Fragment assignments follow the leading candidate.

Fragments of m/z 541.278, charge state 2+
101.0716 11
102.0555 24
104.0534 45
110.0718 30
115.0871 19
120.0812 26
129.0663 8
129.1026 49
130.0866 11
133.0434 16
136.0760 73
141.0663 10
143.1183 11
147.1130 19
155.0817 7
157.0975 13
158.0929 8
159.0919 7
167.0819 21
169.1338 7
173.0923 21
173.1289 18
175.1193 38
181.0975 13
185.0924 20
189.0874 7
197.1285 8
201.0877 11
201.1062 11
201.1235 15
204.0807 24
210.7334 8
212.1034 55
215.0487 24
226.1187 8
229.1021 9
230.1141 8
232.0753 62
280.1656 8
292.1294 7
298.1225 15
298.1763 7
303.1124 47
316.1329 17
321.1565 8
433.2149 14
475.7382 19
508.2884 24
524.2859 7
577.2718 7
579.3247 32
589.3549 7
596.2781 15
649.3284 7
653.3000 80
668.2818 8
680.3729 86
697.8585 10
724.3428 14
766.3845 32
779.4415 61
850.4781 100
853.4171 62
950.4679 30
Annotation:
175.1193 y1 +R
508.2884 y4 +GLY
579.3247 y5 +A
680.3729 y6 +T
779.4415 y7 +V
850.4781 y8 +A
232.0753 b2 +AC[Carbamidomethyl]
303.1124 b3 +A
158.0929 y1-NH3
321.1565 y2-NH3
204.0807 a2
212.1034 int. TAG-H2O
230.1141 int. TAG
133.0434 immonium C(cam)
136.0760 immonium Y
Assignment: AC[Carbamidomethyl]AVTAGLYR
Confidence in the match: very strong, 99%
Mods: carbamidomethylation on C2
Calculated monoisotopic mass: 1080.5386 Da
Bond coverage: 6 of 9
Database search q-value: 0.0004
Residues the ladder does not order: A1-C2, G7-Y9

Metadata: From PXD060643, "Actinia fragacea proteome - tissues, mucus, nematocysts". Sample from Actinia fragacea. Sample conditions: extract: SDT buffer protein extract, trypsin digest. The proteins had been digested by trypsin. The peptide ions were fragmented by HCD; the mass spectrometer was Q Exactive HF.